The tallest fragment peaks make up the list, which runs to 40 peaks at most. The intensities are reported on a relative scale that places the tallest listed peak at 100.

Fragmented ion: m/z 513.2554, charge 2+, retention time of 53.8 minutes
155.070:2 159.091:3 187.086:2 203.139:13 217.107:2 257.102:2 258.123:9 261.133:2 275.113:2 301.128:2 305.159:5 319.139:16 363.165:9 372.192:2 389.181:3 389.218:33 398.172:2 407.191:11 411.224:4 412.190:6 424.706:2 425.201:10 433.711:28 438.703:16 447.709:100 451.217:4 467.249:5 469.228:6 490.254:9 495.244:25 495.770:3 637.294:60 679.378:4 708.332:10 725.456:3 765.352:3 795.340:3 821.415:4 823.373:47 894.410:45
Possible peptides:
1. VHDEGVWAL 90%
Mods: none | Formula: C47H68N12O14 | Calculated monoisotopic mass: 1024.4978 Da | Intensity explained: 64% | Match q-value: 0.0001 | Neutral mass: 1024.496 Da | Order taken from the database: V1-V6
Interpreted peaks: W immonium 159.09; y2 203.14; int. WA 258.12; y3 389.22; b7++ 412.19; b8-H2O++ 438.70; b8++ 447.71; b6 637.29; b7 823.37; b8 894.41

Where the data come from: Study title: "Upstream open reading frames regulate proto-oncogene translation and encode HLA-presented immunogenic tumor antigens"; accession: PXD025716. The sample originates from Homo sapiens. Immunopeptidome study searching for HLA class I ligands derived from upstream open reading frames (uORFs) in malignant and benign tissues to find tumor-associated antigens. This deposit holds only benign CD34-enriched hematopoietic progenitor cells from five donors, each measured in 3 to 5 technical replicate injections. The peptides were not produced by a protease digestion step. Peptides were fragmented with CID.